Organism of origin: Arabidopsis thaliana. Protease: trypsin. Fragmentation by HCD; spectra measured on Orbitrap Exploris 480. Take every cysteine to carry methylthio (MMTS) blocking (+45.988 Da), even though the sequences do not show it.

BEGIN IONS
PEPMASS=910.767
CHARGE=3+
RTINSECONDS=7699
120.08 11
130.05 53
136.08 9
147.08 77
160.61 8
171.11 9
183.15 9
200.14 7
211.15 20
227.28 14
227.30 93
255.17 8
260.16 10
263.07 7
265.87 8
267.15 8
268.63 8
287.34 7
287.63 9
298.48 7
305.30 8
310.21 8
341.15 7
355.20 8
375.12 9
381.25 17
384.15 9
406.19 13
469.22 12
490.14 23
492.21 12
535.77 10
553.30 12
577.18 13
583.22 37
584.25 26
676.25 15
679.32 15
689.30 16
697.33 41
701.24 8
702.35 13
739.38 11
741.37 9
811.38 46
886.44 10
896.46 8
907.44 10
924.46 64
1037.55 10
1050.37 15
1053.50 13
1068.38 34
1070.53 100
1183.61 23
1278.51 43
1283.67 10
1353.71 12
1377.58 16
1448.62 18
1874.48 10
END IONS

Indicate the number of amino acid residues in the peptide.
26 residues.

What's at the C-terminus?
Glutamine (Q)

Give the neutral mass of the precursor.
By the relation M = (m/z − 1.00728) × 3, M is 2729.279 Da.

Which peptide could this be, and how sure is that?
{"SDDGDSVGYGDPLVAVLPSFHDINIQ": 0.99}

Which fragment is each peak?
mz,ion
1070.53,y9
147.08,y1
130.05,y1-NH3
1278.51,b13
697.33,int PSFHDI
1068.38,b11
584.25,int PSFHD
1183.61,y10
490.14,b5
211.15,int PL
1448.62,b15
381.25,int PLVA
1377.58,b14
1050.37,b11-H2O
676.25,b7
577.18,b6
1053.50,y9-NH3
1353.71,y12
469.22,int PSFH
120.08,Imm-F
739.38,y6
886.44,y7
260.16,y2
535.77,y9++
375.12,b4
136.08,Imm-Y
171.11,int VA
183.15,int PL-CO
310.21,int PLV

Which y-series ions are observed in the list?
y1, y2, y6, y7, y9, y10 and y12.

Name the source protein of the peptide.
tRNA (guanine(37)-N1)-methyltransferase (AT9943_LOCUS13765, A0A7G2ERT9), residues 745 to 770 (shared; other genes: 2).

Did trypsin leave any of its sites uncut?
Count: 0.

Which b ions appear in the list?
b4, b5, b6, b7, b11, b13, b14 and b15.